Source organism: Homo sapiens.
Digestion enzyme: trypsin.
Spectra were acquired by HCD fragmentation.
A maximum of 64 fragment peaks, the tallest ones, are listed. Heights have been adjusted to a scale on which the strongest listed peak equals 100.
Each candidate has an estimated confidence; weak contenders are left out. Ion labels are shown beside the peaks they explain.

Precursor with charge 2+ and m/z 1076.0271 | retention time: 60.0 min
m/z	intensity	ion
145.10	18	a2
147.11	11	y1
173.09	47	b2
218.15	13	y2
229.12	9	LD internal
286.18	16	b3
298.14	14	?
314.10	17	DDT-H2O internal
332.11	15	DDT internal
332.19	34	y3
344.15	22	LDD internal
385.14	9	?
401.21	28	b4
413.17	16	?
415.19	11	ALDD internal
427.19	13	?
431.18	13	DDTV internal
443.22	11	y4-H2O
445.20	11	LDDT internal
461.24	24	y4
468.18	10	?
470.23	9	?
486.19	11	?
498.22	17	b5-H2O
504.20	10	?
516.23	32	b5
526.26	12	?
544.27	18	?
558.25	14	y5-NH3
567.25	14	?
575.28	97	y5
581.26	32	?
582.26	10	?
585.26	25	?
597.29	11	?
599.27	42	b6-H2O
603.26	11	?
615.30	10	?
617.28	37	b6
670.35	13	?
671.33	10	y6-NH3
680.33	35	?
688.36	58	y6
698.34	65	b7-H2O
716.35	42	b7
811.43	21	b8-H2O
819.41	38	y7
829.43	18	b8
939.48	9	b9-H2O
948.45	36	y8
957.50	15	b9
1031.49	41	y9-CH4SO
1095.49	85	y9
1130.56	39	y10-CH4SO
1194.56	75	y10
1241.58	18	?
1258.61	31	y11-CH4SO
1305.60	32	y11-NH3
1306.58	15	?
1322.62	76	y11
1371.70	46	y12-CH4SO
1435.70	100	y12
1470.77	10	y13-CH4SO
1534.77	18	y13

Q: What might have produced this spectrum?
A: TALDDTVLQVM(ox)EMINENAK (very high)

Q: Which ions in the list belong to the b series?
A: b2, b3, b4, b5, b6, b7, b8 and b9.

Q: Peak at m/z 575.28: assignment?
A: m/z 575.28 is labelled y5, which refers to the last 5 residues (NENAK), charge 1+.